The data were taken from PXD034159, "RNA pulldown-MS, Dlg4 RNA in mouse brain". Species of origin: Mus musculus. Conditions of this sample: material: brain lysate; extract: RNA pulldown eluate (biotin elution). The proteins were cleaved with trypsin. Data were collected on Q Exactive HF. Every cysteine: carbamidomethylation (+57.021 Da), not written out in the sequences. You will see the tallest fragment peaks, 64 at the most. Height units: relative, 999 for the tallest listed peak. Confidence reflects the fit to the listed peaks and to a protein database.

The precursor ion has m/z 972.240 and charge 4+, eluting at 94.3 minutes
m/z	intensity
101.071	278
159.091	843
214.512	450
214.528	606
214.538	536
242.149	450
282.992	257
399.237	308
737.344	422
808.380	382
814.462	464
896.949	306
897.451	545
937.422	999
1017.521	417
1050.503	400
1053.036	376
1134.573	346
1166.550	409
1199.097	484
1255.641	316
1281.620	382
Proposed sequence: VHEEEIAELQAQIQYAQISVEM[Oxidation]DVSSKPDLSAALK (fairly confident, 90%)
Mods: oxidation on M22 | Calculated monoisotopic mass: 3884.9354 Da | Explained intensity: 54% | Backbone bonds with an ion: 9 of 34 | Neutral mass: 3884.931 Da
What each peak is: y8+ at 814.46; y17++ at 896.95; y19++ at 1017.52; y20++ at 1053.04; y21++ at 1134.57; b6+ at 737.34; b7+ at 808.38; b8+ at 937.42; b9+ at 1050.50; int LQ at 242.15; Q immonium at 101.07; y17++ isotope at 897.45